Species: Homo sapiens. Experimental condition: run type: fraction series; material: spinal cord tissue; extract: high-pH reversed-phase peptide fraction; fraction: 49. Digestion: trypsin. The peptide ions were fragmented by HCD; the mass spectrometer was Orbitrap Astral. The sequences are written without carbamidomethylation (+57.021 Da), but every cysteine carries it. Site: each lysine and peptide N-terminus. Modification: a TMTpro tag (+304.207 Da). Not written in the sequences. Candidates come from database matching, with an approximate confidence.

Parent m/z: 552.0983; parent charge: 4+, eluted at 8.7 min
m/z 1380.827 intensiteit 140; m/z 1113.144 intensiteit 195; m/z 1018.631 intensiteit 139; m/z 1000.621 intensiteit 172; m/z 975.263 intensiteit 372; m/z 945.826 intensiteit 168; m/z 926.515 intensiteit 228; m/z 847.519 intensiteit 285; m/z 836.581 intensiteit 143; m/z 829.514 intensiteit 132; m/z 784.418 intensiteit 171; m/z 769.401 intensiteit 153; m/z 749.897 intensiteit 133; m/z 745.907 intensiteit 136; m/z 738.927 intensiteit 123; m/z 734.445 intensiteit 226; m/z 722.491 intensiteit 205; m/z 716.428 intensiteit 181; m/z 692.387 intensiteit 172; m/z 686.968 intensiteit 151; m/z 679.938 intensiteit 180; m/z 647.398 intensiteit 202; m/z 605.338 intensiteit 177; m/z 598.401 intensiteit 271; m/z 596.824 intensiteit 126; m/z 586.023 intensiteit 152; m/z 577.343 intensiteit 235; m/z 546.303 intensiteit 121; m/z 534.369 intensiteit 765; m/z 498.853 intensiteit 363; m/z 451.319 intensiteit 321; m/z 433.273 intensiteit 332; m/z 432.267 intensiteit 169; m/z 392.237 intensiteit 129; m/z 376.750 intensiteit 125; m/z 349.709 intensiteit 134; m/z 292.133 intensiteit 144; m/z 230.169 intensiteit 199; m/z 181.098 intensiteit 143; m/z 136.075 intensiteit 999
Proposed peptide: QTLSIYQALKK, 99%
PTMs: only the fixed ones; Chemical formula: C83[13C]21H176N18[15N]6O26; Precursor mass error: -3.3 ppm; Explained intensity: 48%; Bonds covered: 8 of 10; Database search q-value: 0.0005; From protein: Plectin (PLEC, Q15149); Location: 3839-3849; Species: Homo sapiens; Neutral mass: 2204.364 Da; Order taken from the database: T2-L3, L9-K10
Ions assigned:
| m/z | ion |
|---|---|
| 451.319 | y1 |
| 498.853 | y3²⁺ |
| 534.369 | y4²⁺ |
| 598.401 | y5²⁺ |
| 679.938 | y6²⁺ |
| 433.273 | b1 |
| 647.398 | b3 |
| 734.445 | b4 |
| 847.519 | b5 |
| 716.428 | b4-H2O |
| 829.514 | b5-H2O |
| 136.075 | Y immonium |